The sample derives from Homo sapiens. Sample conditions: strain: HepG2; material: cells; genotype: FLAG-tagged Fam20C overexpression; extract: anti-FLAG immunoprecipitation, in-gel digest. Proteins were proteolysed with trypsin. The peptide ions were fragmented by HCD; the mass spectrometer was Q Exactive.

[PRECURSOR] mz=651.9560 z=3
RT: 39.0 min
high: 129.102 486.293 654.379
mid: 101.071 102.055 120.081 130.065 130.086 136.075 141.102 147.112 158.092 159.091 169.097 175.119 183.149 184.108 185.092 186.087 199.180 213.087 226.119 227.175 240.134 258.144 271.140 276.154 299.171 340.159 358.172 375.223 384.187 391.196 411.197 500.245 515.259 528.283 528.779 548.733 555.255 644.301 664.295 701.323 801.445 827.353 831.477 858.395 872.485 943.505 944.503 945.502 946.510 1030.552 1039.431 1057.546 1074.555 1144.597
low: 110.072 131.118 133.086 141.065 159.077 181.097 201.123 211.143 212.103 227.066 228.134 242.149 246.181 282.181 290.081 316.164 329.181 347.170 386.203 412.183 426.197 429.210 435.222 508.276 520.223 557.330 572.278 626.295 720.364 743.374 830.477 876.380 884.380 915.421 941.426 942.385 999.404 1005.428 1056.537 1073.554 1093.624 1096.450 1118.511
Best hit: KAEWEVDPD(cam)YC(cam)EEVK 45%; or KAEWEVD(cam)PDYC(cam)EEVK 20%; or (cam)-KAEWEVDPDYC(cam)EEVK 5%; or something else 30%
Measured neutral mass: 1952.846 Da
Annotation, assuming the first:
- 102.055: imm E
- 129.102: y1-H2O
- 130.086: y1-NH3
- 136.075: imm Y
- 147.112: y1
- 159.091: imm W
- 246.181: y2
- 329.181: b3
- 375.223: y3
- 515.259: b4
- 548.733: y8++
- 626.295: b5-H2O
- 644.301: b5
- 664.295: y5
- 743.374: b6
- 827.353: y6
- 858.395: b7
- 999.404: y7
- 1096.450: y8